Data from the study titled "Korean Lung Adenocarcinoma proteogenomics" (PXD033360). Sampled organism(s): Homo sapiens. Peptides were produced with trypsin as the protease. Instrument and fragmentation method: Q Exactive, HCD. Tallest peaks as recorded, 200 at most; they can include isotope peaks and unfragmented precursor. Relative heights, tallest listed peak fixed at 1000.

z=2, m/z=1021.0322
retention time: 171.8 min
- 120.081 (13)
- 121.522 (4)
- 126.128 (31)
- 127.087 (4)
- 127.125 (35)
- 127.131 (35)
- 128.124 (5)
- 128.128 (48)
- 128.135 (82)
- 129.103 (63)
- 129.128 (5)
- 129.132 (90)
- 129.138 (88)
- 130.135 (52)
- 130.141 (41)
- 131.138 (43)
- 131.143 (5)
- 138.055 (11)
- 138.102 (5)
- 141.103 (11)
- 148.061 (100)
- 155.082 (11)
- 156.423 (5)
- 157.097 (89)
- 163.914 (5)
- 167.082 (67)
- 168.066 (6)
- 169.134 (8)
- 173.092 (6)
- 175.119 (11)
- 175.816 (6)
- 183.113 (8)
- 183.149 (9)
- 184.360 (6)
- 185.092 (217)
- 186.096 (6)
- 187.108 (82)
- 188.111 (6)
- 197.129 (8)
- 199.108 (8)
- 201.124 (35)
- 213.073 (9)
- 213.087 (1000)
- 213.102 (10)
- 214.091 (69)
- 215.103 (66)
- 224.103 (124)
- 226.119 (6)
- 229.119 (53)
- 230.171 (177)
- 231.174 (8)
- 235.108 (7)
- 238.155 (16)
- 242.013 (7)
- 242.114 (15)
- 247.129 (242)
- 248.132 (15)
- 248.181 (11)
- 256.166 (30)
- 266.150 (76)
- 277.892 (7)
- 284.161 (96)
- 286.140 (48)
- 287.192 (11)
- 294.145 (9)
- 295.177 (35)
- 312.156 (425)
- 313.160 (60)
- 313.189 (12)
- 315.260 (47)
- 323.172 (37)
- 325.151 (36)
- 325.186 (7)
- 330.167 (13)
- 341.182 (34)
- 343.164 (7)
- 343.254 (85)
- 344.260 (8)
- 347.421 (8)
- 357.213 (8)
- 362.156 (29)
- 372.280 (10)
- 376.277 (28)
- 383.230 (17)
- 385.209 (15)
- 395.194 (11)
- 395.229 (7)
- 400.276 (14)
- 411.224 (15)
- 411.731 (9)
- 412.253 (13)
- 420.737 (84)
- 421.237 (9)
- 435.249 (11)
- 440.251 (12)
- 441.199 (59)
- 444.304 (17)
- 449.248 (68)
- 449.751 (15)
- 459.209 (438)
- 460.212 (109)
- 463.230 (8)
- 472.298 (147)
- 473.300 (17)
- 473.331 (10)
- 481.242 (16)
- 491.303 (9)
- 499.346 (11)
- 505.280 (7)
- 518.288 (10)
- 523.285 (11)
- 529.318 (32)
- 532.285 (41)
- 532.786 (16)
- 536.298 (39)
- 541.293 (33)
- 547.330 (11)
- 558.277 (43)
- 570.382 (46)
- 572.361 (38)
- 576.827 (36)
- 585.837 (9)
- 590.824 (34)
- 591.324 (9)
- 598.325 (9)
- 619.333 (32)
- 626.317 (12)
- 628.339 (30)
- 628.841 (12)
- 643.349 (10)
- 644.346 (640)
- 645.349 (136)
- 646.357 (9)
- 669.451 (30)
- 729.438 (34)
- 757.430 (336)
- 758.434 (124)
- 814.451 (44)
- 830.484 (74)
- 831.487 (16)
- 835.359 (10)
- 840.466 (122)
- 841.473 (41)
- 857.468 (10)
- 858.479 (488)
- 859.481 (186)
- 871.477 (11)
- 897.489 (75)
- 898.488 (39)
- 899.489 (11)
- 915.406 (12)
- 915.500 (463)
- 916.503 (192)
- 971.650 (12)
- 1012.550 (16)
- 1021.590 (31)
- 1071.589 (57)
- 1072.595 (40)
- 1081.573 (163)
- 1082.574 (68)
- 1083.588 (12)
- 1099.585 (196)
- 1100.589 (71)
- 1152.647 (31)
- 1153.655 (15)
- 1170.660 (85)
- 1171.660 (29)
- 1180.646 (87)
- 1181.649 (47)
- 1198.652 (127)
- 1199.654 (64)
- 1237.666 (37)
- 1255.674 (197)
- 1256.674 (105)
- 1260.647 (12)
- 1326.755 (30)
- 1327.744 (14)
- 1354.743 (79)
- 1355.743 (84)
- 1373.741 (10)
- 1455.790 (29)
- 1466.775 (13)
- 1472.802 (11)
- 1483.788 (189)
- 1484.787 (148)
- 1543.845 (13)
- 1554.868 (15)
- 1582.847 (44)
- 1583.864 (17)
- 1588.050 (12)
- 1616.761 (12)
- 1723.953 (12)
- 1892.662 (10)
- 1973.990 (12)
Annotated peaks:
148.061: y1
247.129: y2
362.156: y3
459.209: y4
558.277: y5
343.254: b1
472.298: b2
529.318: b3
644.346: b4
757.430: b5
858.479: b6
915.500: b7
1012.550: b8
1099.585: b9
1198.652: b10
1255.674: b11
1354.743: b12
1483.788: b13
1582.847: b14
229.119: y2-H2O
441.199: y4-H2O
840.466: b6-H2O
897.489: b7-H2O
1081.573: b9-H2O
1180.646: b10-H2O
1237.666: b11-H2O
315.260: a1
444.304: a2
729.438: a5
830.484: a6
1071.589: a9
1170.660: a10
1326.755: a12
1455.790: a13
1554.868: a14
127.087: internal-GP-CO
129.103: internal-VG-CO
155.082: internal-GP
157.097: internal-VG
167.082: internal-PS-H2O
169.134: internal-VP-CO
185.092: internal-PS
187.108: internal-SV
197.129: internal-VP
213.087: internal-PD
215.103: internal-DV
224.103: internal-GPS-H2O
242.114: internal-GPS
256.166: internal-VGV
266.150: internal-PSV-H2O
284.161: internal-PSV
286.140: internal-GDL
312.156: internal-VPD
330.167: internal-DLT
341.182: internal-GPSV
343.164: internal-TGPS
385.209: internal-VGVE
411.224: internal-VPDV
440.251: internal-PSVGV
230.171: cleaved tag
126.128: reporter ion
127.125: reporter ion
127.131: reporter ion
128.124: reporter ion
128.128: reporter ion
128.135: reporter ion
129.128: reporter ion
129.132: reporter ion
129.138: reporter ion
130.135: reporter ion
130.141: reporter ion
131.138: reporter ion
131.143: reporter ion
186.096: internal-PS isotope
188.111: internal-SV isotope
214.091: internal-PD isotope
231.174: cleaved tag isotope
248.132: y2 isotope
313.160: internal-VPD isotope
344.260: b1 isotope
460.212: y4 isotope
473.300: b2 isotope
645.349: b4 isotope
646.357: b4 2nd isotope
758.434: b5 isotope
831.487: a6 isotope
841.473: b6-H2O isotope
859.481: b6 isotope
898.488: b7-H2O isotope
899.489: b7-H2O 2nd isotope
916.503: b7 isotope
1072.595: a9 isotope
1082.574: b9-H2O isotope
1100.589: b9 isotope
1171.660: a10 isotope
1181.649: b10-H2O isotope
1199.654: b10 isotope
1256.674: b11 isotope
1355.743: b12 isotope
1484.787: b13 isotope
1583.864: b14 isotope
Leading candidate: (tmt)-LEGDLTGPSVGVEVPDVE
Reliability: 0.99
Alternative assignments: none in contention
Mods: a TMT 6/10/11-plex tag on the N-terminus
Formula: C86[13C]4H146N19[15N]O33
Precursor error: +1.6 ppm
Bond coverage: 17 of 17
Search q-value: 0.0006
Source protein: Neuroblast differentiation-associated protein AHNAK (AHNAK, Q09666)
Cleavage: one end was not made by the enzyme